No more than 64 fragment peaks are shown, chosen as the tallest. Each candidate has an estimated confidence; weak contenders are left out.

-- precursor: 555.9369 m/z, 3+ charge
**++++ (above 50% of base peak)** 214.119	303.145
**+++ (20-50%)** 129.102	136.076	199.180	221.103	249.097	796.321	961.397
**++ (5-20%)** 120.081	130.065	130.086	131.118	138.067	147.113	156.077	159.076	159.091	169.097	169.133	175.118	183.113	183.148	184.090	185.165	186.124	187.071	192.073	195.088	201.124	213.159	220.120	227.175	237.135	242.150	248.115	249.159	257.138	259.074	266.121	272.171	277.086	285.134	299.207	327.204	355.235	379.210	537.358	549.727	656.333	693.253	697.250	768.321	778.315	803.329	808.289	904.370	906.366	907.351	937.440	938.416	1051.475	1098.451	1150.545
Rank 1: GGVLIQHGTGDDNVHF (confidence 99%)
PTMs: none
Theoretical neutral mass: 1664.7907 Da
Precursor mass error: -1.1 ppm
Backbone bonds with an ion: 8 of 15
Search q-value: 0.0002
Termini: one end was not made by the enzyme
Residues whose order the peaks leave open: G1-V3, I5-Q6, G10-D12, N13-V14, H15-F16
Assigned peaks:
| m/z | ion |
|---|---|
| 120.081 | Imm-F |
| 186.124 | a3+ |
| 214.119 | b3+ |
| 285.134 | y2-H2O+ |
| 299.207 | a4+ |
| 303.145 | y2+ |
| 327.204 | b4+ |
| 355.235 | internal-LIQ |
| 379.210 | internal-IQH |
| 549.727 | y10++ |
| 803.329 | y7+ |
| 904.370 | y8+ |
| 961.397 | y9+ |
| 1098.451 | y10+ |
| 1150.545 | b12+ |

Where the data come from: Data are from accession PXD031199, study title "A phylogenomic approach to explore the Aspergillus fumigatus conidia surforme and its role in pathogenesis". Digestion was done with trypsin. Instrument for these spectra: Q Exactive HF.